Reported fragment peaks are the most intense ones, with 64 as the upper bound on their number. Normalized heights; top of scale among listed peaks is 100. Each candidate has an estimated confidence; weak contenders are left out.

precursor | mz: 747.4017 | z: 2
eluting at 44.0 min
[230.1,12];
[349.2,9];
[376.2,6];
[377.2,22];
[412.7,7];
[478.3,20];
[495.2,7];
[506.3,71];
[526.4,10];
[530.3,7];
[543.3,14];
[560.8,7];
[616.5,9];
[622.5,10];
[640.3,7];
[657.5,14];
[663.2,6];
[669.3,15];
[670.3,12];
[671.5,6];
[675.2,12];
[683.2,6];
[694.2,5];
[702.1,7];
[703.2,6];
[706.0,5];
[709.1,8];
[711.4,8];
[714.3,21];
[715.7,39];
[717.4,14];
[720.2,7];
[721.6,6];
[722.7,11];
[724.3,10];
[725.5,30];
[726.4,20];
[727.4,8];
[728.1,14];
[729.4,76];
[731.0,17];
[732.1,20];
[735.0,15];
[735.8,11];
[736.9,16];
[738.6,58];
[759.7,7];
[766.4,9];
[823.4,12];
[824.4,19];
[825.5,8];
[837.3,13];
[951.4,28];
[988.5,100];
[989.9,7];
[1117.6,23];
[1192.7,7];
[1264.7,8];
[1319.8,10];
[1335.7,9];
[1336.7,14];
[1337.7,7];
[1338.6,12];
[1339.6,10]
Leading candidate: (tmt)-FEPYANPTK(ac)R
ID confidence: near certain
Mods: a TMT 6/10/11-plex tag on the N-terminus and acetylation on K9
Formula: C66[13C]4H105N16[15N]O19
Monoisotopic mass: 1492.7877 Da
Precursor mass error: +0.8 ppm
Bonds covered: 6 of 9
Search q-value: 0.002
Source protein: Heterogeneous nuclear ribonucleoprotein M (HNRNPM, P52272)
Residues the ladder does not order: P3-Y4, P7-K9
Peak annotations:
[230.1,12] (?);
[349.2,9] (a1);
[376.2,6] (?);
[377.2,22] (b1);
[412.7,7] (?);
[478.3,20] (a2);
[495.2,7] (?);
[506.3,71] (b2);
[526.4,10] (?);
[530.3,7] (?);
[543.3,14] (y4);
[560.8,7] (?);
[616.5,9] (?);
[622.5,10] (?);
[640.3,7] (y5-NH3);
[657.5,14] (y5);
[663.2,6] (?);
[669.3,15] (?);
[670.3,12] (?);
[671.5,6] (?);
[675.2,12] (?);
[683.2,6] (?);
[694.2,5] (?);
[702.1,7] (?);
[703.2,6] (?);
[706.0,5] (?);
[709.1,8] (?);
[711.4,8] (y6-NH3);
[714.3,21] (?);
[715.7,39] (?);
[717.4,14] (?);
[720.2,7] (?);
[721.6,6] (?);
[722.7,11] (?);
[724.3,10] (?);
[725.5,30] (?);
[726.4,20] (?);
[727.4,8] (?);
[728.1,14] (?);
[729.4,76] (?);
[731.0,17] (?);
[732.1,20] (?);
[735.0,15] (?);
[735.8,11] (?);
[736.9,16] (?);
[738.6,58] (p-H2O(2+));
[759.7,7] (?);
[766.4,9] (b4);
[823.4,12] (?);
[824.4,19] (?);
[825.5,8] (?);
[837.3,13] (b5);
[951.4,28] (b6);
[988.5,100] (y8);
[989.9,7] (?);
[1117.6,23] (y9);
[1192.7,7] (?);
[1264.7,8] (?);
[1319.8,10] (b9);
[1335.7,9] (?);
[1336.7,14] (?);
[1337.7,7] (?);
[1338.6,12] (?);
[1339.6,10] (?)

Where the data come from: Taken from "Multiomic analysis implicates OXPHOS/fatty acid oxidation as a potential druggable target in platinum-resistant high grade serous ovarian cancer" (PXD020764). In terms of species, the sample is from Homo sapiens. Conditions of this sample: material: cells; health: high grade serous ovarian cancer; extract: acetyl-lysine peptide enrichment (acetylome); multiplexed conditions: cell line pairs (platinum-sensitive and resistant), carboplatin 8 h, 24 h or vehicle, plus bridge channel. Digest: trypsin. MS2 spectra: CID, acquired on Orbitrap Fusion. Fragment tolerance: 0.5 m/z.